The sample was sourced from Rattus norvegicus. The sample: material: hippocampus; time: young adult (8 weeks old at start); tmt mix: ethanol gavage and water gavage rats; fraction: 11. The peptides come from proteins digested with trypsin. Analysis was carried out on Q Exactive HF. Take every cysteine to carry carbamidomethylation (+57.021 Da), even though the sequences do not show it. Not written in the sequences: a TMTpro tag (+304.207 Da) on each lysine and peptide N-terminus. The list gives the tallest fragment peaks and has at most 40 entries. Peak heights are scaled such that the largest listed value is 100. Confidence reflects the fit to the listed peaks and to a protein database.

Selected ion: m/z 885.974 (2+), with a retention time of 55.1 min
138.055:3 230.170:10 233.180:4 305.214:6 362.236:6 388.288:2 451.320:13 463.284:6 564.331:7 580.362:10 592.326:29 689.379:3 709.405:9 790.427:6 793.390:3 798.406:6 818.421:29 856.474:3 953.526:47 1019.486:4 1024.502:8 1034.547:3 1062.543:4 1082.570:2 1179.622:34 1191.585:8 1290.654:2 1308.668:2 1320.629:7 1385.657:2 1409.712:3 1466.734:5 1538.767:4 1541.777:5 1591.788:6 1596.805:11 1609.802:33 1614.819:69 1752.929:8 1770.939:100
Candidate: GTEPEPFEEK, firm, 99%
Mods: only the fixed ones
Molecular formula: C67[13C]14H125N13[15N]4O26
Share of listed intensity explained: 65%
Bond coverage: 9 of 9
Observed mass: 1769.933 Da
Ions assigned:
1770.939  precursor
953.526  y5
1179.622  y7
592.326  b3
818.421  b5
451.320  y1
580.362  y2
709.405  y3
1191.585  b8
564.331  a3
1320.629  b9
305.214  whole tag
790.427  a5
463.284  b2
362.236  b1
1062.543  b7
689.379  b4
856.474  y4
1409.712  y9
1034.547  a7
1308.668  y8
1082.570  y6
1290.654  y8-H2O